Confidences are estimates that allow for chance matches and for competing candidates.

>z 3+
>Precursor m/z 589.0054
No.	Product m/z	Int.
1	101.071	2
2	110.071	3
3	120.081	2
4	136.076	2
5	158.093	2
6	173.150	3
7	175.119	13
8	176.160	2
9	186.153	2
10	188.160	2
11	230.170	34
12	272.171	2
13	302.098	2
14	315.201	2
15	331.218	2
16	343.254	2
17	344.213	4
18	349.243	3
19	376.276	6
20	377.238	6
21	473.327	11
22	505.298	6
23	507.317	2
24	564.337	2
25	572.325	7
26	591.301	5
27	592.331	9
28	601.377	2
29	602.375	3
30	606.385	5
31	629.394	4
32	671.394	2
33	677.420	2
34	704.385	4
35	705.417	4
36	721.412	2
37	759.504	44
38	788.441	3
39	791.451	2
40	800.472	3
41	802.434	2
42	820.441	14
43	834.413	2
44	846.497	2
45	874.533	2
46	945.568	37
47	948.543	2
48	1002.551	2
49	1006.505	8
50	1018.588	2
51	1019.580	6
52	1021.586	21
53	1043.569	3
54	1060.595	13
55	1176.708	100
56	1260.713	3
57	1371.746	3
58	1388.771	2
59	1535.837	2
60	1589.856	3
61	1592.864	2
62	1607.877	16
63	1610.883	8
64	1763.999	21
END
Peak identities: 175.119: y1, 759.504: y4, 874.533: y5, 945.568: y6, 1060.595: y7, 1260.713: y9, 1388.771: y10, 377.238: b1, 505.298: b2, 592.331: b3, 705.417: b4, 820.441: b5, 1006.505: b7, 158.093: y1-NH3, 629.394: y3-NH3, 315.201: y3-NH3++, 1043.569: y7-NH3, 1371.746: y10-NH3, 802.434: b5-H2O, 349.243: a1, 564.337: a3, 677.420: a4, 302.098: internal N(deam)AD, 101.071: imm. Q, 120.081: imm. F, 230.170: tag ion
Top candidate: (tmt)-FQSLN(deam)ADINK(tmt)R (0.99)
Calculated mass: 1763.9936 Da
Precursor error: +0.4 ppm
Explained intensity: 45%
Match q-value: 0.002
Precursor neutral mass: 1763.994 Da
Residues the ladder does not order: I8-K10

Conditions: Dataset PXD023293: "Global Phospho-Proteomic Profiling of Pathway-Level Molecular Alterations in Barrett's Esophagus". The biological source of the sample is Homo sapiens. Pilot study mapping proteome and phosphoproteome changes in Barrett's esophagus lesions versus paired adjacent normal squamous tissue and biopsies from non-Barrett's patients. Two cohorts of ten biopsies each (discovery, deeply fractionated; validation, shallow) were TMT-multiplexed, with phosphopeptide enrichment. Experimental condition: material: esophageal biopsy; multiplexed: Barrett's esophagus, paired adjacent normal and non-Barrett's control biopsies. The proteins were cleaved with trypsin. Acquired on Q Exactive HF-X. Fragments with a clear isotope pattern were recalculated as singly charged ions.